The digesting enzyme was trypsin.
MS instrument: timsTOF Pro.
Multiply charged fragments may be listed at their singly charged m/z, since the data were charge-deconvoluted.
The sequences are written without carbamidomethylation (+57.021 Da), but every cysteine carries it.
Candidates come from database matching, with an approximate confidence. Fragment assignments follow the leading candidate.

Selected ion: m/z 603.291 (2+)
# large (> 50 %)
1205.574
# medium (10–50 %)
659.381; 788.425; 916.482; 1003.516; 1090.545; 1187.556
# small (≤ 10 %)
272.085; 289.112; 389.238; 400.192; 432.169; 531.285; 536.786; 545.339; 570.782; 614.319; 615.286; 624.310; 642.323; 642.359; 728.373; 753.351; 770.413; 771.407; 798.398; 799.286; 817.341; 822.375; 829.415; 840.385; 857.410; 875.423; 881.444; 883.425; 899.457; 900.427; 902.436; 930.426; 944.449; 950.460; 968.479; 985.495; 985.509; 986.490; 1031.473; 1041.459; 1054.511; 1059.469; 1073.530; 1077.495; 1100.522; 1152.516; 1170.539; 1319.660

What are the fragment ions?
389.238 -> y3, 545.339 -> y4, 659.381 -> y5, 788.425 -> y6, 916.482 -> y7, 1003.516 -> y8, 1090.545 -> y9, 817.341 -> b7, 930.426 -> b8, 1059.469 -> b9, 642.359 -> y5-17, 770.413 -> y6-18, 899.457 -> y7-17, 985.509 -> y8-18, 986.490 -> y8-17, 272.085 -> b3-18, 1041.459 -> b9-18, 902.436 -> a8, 1031.473 -> a9, 1205.574 -> p, 400.192 -> int. ENR, 432.169 -> int. SSQE

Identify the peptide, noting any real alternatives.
{"DSSQENRLEK": "99%"}

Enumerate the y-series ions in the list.
y3, y4, y5, y6, y7, y8 and y9.

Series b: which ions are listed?
b7, b8 and b9.